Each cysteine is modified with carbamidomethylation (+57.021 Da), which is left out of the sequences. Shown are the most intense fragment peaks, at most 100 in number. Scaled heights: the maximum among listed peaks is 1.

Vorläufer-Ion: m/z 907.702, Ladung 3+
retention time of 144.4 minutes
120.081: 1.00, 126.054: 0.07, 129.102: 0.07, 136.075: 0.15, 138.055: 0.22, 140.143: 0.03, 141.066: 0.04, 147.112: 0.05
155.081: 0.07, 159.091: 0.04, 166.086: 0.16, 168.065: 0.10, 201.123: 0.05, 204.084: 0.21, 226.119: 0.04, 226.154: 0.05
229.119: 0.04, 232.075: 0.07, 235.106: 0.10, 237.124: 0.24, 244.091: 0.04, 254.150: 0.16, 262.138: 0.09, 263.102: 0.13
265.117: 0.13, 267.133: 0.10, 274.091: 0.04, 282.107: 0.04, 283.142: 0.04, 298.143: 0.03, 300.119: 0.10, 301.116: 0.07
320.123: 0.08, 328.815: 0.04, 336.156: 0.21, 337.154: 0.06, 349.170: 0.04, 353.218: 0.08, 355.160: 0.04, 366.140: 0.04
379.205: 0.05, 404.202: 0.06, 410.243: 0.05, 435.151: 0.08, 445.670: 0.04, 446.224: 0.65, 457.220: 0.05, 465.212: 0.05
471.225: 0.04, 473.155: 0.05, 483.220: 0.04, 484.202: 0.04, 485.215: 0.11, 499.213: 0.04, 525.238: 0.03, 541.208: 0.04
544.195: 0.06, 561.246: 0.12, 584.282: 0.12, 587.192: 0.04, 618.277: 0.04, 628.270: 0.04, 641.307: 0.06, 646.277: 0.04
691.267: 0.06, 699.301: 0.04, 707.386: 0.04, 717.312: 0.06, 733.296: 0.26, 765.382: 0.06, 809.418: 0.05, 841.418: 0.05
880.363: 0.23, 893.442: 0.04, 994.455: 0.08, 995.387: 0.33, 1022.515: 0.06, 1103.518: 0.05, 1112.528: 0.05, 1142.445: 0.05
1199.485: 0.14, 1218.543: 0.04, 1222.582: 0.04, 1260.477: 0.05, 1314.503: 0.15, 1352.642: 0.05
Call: TYAYFAGGDAGDAFDGFDFGDDPSDK
Certainty: almost certain
Calculated monoisotopic mass: 2720.0827 Da; Matched intensity: 59%; Bonds covered: 16 of 25; Organism: Homo sapiens; Measured neutral mass: 2720.084 Da; Order taken from the database: T1-Y2, G7-F14, G20-D21
Matched peaks: 147.112 = y1, 262.138 = y2, 349.170 = y3, 446.224 = y4, 561.246 = y5, 733.296 = y7, 880.363 = y8, 995.387 = y9, 1142.445 = y10, 1199.485 = y11, 1314.503 = y12, 265.117 = b2, 336.156 = b3, 499.213 = b4, 646.277 = b5, 717.312 = b6, 129.102 = y1-H2O, 166.086 = y3-H2O^2, 628.270 = b5-H2O, 699.301 = b6-H2O, 237.124 = a2, 235.106 = int YA, 244.091 = int GDA, 263.102 = int FD, 282.107 = int DPS-H2O, 300.119 = int DPS, 320.123 = int FDG, 435.151 = int DGFD, 120.081 = immonium F, 136.075 = immonium Y

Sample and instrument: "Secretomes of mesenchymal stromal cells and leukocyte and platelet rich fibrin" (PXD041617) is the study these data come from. Source species: Homo sapiens. Sample details: material: L-PRF conditioned medium; extract: conditioned medium, 3 kDa ultrafiltration. Protein cleavage by trypsin. Acquisition details: instrument LTQ Orbitrap Elite, fragmentation HCD.